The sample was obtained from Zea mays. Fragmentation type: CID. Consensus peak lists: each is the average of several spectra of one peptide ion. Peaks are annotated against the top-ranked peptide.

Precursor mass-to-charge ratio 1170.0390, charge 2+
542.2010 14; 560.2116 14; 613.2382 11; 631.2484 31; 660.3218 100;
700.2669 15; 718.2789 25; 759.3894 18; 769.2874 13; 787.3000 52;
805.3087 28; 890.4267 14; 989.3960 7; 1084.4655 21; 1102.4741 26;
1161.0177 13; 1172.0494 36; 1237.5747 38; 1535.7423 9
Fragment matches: 660.3218 = y6; 759.3894 = y7; 890.4267 = y8; 1237.5747 = y11; 560.2116 = b5; 631.2484 = b6; 718.2789 = b7; 805.3087 = b8; 989.3960 = b10; 1102.4741 = b11; 542.2010 = b5-18; 613.2382 = b6-18; 700.2669 = b7-18; 787.3000 = b8-18; 1084.4655 = b11-18; 1161.0177 = parent-18^2+
Leading candidate: DDESLASSPSLPSYMVPTESAR, 0.90
Mods: none
Share of listed intensity explained: 88%
Bond coverage: 9 of 21
Residues whose order the peaks leave open: D1-L5, P9-S10, P12-Y14, P17-R22